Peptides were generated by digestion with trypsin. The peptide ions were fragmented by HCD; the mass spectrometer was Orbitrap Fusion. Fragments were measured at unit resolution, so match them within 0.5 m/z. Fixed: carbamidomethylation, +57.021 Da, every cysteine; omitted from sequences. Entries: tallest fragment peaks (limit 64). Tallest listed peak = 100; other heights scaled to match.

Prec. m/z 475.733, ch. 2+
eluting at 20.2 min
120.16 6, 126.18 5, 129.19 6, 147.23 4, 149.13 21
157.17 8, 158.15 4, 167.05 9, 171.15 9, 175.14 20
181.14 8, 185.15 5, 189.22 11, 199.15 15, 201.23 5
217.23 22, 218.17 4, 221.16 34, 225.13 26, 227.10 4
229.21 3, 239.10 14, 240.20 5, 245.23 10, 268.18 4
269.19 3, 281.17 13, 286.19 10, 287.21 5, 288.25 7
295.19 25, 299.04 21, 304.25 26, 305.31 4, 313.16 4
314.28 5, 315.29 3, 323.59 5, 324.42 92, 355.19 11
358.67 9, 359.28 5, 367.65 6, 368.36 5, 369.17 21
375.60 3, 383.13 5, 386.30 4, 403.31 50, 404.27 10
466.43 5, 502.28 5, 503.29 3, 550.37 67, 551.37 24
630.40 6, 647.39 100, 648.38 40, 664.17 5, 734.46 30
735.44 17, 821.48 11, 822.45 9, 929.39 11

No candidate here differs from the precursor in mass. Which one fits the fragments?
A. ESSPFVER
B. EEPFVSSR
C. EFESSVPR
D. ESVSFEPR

ESSPFVER, candidate A. Compare the matched b and y ions: 10 for A, 4 for B, 3 for C and 7 for D.

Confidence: firm, 99%
Identified fragments: y5 (647.39) | y5(2+) (324.42) | y4 (550.37) | y3 (403.31) | y5 iso1 (648.38) | y6 (734.46) | y2 or b3 (304.25) | y4 iso1 (551.37) | b2 (217.23) | y1 (175.14) | y6 iso1 (735.44) | b2-H2O (199.15) | y7 (821.48) | a2 (189.22) | y3 iso1 (404.27) | b3-H2O or y2-H2O (286.19) | y1-H2O (157.17) | Imm-F (120.16) | y5-NH3 (630.40) | b4-H2O (383.13) | y3-NH3 (386.30)